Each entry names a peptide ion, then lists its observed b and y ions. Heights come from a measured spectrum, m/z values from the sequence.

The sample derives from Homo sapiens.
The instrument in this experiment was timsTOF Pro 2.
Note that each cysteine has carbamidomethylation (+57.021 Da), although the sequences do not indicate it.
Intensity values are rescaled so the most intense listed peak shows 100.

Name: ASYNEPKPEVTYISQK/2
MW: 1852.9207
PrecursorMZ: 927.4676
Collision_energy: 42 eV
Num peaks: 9
362.203 80 y3
475.287 100 y4
565.225 93 b5
638.351 43 y5
662.278 53 b6
790.373 92 b7
838.467 60 y7
1064.562 82 y9
1115.537 7 b10

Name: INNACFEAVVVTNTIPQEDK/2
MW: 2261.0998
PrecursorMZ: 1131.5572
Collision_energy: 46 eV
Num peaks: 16
391.182 37 y3
413.214 45 b4
573.245 39 b5
616.294 100 y5
720.313 57 b6
729.378 32 y6
830.425 27 y7
849.356 24 b7
920.393 29 b8
944.468 28 y8
1019.461 29 b9
1045.516 17 y9
1144.584 23 y10
1243.653 37 y11
1542.801 15 y14
1646.821 19 b15

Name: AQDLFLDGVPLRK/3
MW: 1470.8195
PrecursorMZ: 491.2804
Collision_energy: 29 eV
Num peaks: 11
303.214 61 y2
315.130 100 b3
416.298 58 y3
513.351 84 y4
575.282 50 b5
612.419 53 y5
636.869 72 y11++
669.441 45 y6
784.468 73 y7
897.552 47 y8
1044.620 48 y9

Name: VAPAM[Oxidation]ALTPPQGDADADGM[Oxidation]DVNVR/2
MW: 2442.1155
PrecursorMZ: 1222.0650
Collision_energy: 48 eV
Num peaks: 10
268.166 60 b3
486.238 87 b5
557.275 100 b6
670.359 93 b7
771.407 94 b8
806.383 73 y7
921.409 44 y8
992.447 87 y9
1350.559 80 y13
1672.723 89 y16